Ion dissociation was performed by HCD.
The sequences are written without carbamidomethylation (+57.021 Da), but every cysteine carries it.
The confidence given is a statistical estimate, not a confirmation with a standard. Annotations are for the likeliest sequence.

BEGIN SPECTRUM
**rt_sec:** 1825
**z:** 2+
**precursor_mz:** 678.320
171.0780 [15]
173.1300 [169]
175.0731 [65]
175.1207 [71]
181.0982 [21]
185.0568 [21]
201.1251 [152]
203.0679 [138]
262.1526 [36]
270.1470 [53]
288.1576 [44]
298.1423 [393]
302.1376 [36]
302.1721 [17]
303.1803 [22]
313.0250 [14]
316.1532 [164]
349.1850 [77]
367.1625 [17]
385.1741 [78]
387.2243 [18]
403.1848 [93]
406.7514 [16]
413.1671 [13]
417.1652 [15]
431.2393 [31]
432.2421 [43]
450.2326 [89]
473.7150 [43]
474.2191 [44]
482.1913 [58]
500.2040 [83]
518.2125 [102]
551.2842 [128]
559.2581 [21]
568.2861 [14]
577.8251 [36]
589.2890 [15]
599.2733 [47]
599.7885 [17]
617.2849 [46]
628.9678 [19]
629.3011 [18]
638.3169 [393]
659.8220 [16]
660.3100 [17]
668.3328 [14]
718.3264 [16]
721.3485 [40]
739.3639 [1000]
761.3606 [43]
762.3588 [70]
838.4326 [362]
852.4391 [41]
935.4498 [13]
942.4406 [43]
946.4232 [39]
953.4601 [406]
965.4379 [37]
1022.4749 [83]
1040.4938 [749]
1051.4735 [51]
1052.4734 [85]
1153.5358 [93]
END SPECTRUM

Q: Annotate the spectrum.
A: y1 +R (175.1207), y2 +S (262.1526), y3 +S (349.1850), y4 +T (450.2326), y5 +T (551.2842), y6 +S (638.3169), y7 +T (739.3639), y8 +V (838.4326), y9 +D (953.4601), y10 +S (1040.4938), b2 +DS (203.0679), b3 +L (316.1532), b4 +S (403.1848), b5 +D (518.2125), b6 +V (617.2849), b7 +T (718.3264), y7-H2O (721.3485), y9-H2O (935.4498), y10-H2O (1022.4749), y11-H2O++ (568.2861), b2-H2O (185.0568), b3-H2O (298.1423), b4-H2O (385.1741), b5-H2O (500.2040), b6-H2O (599.2733), a2 (175.0731), a3 (288.1576), a6 (589.2890), internal SL-CO (173.1300), internal SL (201.1251), internal SDV (302.1376)

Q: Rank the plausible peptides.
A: DSLSDVTSTTSSR
How sure: high, 90%

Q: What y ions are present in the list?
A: y1, y2, y3, y4, y5, y6, y7, y8, y9 and y10.

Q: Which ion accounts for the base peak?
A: At m/z 739.3639 the ion is y7, which denotes the last 7 residues (TSTTSSR), charge 1+.

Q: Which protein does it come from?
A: Zinc finger CCCH-type antiviral protein 1 (ZC3HAV1, Q7Z2W4), residues 491 to 503.